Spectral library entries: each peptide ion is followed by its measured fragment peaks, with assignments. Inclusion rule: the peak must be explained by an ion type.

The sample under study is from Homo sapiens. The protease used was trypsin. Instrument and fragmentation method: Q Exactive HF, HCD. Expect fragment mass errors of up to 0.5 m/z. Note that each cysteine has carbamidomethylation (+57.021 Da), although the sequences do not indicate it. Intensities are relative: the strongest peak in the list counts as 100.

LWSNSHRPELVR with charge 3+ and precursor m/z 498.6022
158.1,"3" (y(1)-NH3);159.1,"16" (Imm-W);175.1,"17" (y(1));272.2,"17" (a(2));300.2,"4" (b(2))
385.3,"3" (y(6)++);453.9,"8" (y(7)++);554.5,"13" (y(9)++ or b(9)++);589.2,"18" (y(10)-H2O++ or y(10)-NH3++);595.4,"2" (y(5)-H2O)
597.8,"100" (y(10)++);613.3,"18" (y(5));614.3,"5" (y(5) iso1);682.3,"12" (y(11)-H2O++ or y(11)-NH3++);691.1,"69" (y(11)++)
Certainty: 99%

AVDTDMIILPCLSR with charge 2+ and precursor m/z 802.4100
143.1,"40" (a(2));171.1,"26" (b(2));175.1,"60" (y(1));244.2,"27" (y(2)-H2O);258.1,"21" (a(3))
262.1,"21" (y(2));286.2,"36" (b(3));387.2,"21" (b(4));615.3,"30" (y(5)-NH3 or b(6)-H2O);632.3,"80" (y(5))
745.4,"58" (y(6));858.5,"100" (y(7));971.6,"42" (y(8));1102.6,"33" (y(9));1103.6,"25" (y(9) iso1)
1217.7,"18" (y(10))
Certainty: 99%

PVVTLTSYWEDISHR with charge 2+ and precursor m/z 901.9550
136.2,"9" (Imm-Y);159.0,"9" (Imm-W);169.1,"94" (a(2));175.1,"30" (y(1));197.1,"100" (b(2))
268.3,"6" (a(3));279.1,"7" (b(3)-NH3);296.2,"41" (b(3));312.3,"11" (y(2));369.2,"6" (a(4))
379.2,"33" (b(4)-H2O);382.2,"10" (y(3)-NH3);397.2,"20" (b(4));399.2,"16" (y(3));482.3,"6" (a(5))
492.3,"10" (b(5)-H2O);495.3,"7" (y(4)-NH3);510.3,"5" (b(5));512.2,"54" (y(4));610.3,"8" (y(5)-NH3)
611.3,"6" (b(6));627.3,"17" (y(5));756.4,"14" (y(6));942.5,"28" (y(7));1105.5,"26" (y(8))
1106.5,"5" (y(8) iso1);1175.5,"5" (y(9)-NH3);1192.5,"48" (y(9));1193.5,"7" (y(9) iso1);1293.6,"62" (y(10))
1294.5,"8" (y(10) iso1);1406.6,"27" (y(11));1507.6,"16" (y(12));1606.7,"7" (y(13))
Certainty: 99%